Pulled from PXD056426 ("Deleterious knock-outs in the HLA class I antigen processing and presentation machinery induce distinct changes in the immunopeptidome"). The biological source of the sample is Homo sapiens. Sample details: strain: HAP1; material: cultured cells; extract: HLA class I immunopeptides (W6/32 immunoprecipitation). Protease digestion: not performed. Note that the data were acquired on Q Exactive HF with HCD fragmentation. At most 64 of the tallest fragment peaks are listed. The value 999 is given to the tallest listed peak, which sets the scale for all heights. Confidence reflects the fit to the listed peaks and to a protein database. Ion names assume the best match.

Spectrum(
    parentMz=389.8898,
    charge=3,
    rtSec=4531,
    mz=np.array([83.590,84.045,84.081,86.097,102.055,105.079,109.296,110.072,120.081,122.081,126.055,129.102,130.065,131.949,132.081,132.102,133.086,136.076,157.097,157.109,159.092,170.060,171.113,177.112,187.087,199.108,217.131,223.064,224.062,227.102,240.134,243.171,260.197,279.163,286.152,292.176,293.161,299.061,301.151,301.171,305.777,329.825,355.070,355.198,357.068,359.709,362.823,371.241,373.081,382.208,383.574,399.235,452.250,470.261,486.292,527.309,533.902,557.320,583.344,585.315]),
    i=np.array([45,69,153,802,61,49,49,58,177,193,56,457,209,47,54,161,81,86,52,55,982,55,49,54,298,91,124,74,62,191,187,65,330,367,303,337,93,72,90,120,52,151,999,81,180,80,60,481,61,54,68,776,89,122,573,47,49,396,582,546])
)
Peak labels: 132.102 y1 | 260.197 y2 | 486.292 y4 | 583.344 y5 | 292.176 y5^2+ | 286.152 b2 | 399.235 b3 | 585.315 b4 | 293.161 b4^2+ | 243.171 y2-17 | 382.208 b3-17 | 371.241 a3 | 557.320 a4 | 199.108 internal-PE-28 | 227.102 internal-PE | 355.198 internal-PEK | 452.250 internal-PPEK | 84.045 immonium E-18 | 84.081 immonium K-17 | 86.097 immonium L/I | 102.055 immonium E | 159.092 immonium W
Possible identities: {"RELWPPEKL": 0.99}
Formula: C55H86N14O14
Explained intensity: 59%
Bonds covered: 6 of 8
Taxon: Homo sapiens
Neutral mass: 1166.648 Da